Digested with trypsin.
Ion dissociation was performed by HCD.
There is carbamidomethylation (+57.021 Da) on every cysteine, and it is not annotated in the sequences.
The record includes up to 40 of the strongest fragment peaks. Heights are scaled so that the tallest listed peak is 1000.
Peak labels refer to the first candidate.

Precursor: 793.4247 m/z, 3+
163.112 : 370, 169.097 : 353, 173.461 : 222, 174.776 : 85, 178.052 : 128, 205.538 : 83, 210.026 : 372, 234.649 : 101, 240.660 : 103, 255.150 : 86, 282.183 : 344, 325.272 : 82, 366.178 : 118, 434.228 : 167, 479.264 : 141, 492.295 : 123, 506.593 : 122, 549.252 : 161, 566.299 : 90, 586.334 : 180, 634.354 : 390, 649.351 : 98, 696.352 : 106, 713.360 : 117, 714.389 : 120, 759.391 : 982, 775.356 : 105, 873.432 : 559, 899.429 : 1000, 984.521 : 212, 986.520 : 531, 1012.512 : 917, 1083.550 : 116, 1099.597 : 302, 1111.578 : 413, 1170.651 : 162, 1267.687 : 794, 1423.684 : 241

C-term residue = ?
It is lysine (K).

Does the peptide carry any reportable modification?
Nope.

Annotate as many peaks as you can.
434.228 [y4] | 549.252 [y5 +D] | 759.391 [y7 +PL] | 873.432 [y8 +N] | 986.520 [y9 +I] | 1099.597 [y10 +I] | 1170.651 [y11 +A] | 1267.687 [y12 +P] | 634.354 [y12++] | 366.178 [b3 +IDH] | 479.264 [b4 +L] | 566.299 [b5 +S] | 713.360 [b6 +F] | 899.429 [b8 +GE] | 1012.512 [b9 +L] | 1111.578 [b10 +V] | 984.521 [a9] | 169.097 [PA internal] | 282.183 [PAI internal]

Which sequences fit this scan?
IDHLSFGELVPAIINPLDGTEK
Probability: 99%

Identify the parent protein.
Endoplasmic reticulum-Golgi intermediate compartment protein 2 (ERGIC2, Q96RQ1), residues 217 to 238.

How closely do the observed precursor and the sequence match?
Computed m/z 793.4249, giving -0.3 ppm error.

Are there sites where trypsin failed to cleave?
No missed sites.

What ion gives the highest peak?
For m/z 899.429, the assignment is b8: the first 8 residues (IDHLSFGE), charge 1+.